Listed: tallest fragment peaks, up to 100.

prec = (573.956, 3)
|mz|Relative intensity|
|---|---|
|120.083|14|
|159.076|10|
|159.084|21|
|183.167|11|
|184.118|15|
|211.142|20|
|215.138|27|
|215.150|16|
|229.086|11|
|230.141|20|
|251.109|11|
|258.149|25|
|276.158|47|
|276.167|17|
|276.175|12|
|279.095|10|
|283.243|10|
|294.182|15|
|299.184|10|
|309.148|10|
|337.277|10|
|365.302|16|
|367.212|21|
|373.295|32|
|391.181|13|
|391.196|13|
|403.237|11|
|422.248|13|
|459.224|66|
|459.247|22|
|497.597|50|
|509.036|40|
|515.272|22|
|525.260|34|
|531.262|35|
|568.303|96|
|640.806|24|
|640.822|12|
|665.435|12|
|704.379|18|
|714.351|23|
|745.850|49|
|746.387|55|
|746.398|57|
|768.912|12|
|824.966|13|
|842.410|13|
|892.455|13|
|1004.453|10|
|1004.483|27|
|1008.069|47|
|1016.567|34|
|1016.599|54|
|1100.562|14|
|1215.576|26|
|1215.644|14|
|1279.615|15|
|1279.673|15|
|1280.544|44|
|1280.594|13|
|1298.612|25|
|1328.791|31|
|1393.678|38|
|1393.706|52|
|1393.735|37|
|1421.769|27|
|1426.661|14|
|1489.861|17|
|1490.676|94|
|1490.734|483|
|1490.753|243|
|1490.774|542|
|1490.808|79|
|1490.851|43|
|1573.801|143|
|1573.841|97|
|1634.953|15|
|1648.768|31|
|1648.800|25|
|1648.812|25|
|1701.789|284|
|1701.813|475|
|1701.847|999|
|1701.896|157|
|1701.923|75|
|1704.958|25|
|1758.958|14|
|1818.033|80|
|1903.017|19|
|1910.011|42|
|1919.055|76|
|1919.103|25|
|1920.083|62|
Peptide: AGTPLYLINRDDDEK, probability 90%
Modified residues: none
Molecular formula: C74H118N20O27
Theoretical neutral mass: 1718.8475 Da
Backbone bonds with an ion: 7 of 14
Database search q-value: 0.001
Source protein: Vicilin Pis v 3.0101 (LOC107931543, A0ABM2Z6I7)
What each peak is: 258.149 [y2-H2O], 276.158 [y2], 391.181 [y3], 422.248 [b5-H2O], 640.806 [y10^2+], 714.351 [b13-NH3^2+], 1004.453 [y8], 1280.594 [y10], 1393.706 [y11], 1490.753 [y12], 1573.801 [y13-H2O], 1648.812 [y14]

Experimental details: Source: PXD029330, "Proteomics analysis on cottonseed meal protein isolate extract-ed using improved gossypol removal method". Source species: Gossypium hirsutum. Sample conditions: material: cottonseed meal protein isolate; treatment: gossypol removal (phosphoric acid in ethanol). Digestion: trypsin. Data acquired on TripleTOF 6600.